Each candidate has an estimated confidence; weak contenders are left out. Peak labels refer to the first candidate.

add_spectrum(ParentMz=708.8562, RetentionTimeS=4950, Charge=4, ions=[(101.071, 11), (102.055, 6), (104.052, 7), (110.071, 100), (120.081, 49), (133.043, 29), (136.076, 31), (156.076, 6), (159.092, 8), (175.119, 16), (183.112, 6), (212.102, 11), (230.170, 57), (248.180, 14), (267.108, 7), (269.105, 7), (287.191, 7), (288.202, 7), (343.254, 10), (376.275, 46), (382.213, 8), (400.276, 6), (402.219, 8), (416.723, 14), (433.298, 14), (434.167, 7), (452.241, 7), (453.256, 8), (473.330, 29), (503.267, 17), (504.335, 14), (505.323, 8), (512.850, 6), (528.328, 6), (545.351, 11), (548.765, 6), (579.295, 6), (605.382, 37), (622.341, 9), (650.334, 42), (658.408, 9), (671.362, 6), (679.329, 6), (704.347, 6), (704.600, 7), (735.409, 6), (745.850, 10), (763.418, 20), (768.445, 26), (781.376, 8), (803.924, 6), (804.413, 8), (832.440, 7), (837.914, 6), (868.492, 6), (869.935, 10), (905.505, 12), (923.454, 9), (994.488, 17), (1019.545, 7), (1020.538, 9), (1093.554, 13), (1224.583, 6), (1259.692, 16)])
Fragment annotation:
* 110.071 = imm H
* 230.170 = intact tag
* 120.081 = imm F
* 376.275 = y1
* 605.382 = y3
* 136.076 = imm Y
* 133.043 = imm C(cam)
* 768.445 = y4
* 504.335 = y2
* 905.505 = y5
* 101.071 = imm Q
* 402.219 = b2
* 453.256 = y5^2
* 704.600 = p-NH3^4
* 104.052 = imm M
* 287.191 = b1
* 1019.545 = y6
* 704.347 = p-H2O^4
* 102.055 = imm E
* 803.924 = y11^2
ID: [+229.1629]-GDVFTC[+57.0215]SVMHEALHNHYTQK[+229.1629]
Confidence: strong, 90%
Molecular formula: C118[13C]8H192N32[15N]2O36S2
Monoisotopic mass: 2831.3889 Da
Explained intensity: 51%
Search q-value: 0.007
Observed mass: 2831.396 Da
Order taken from the database: V3-M9, H10-H14

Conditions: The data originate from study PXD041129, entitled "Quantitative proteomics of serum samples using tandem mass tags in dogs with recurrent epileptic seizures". The biological material was derived from Canis lupus. Sample details: material: serum. Enzymatic digestion was performed using trypsin. The spectra were recorded on Q Exactive.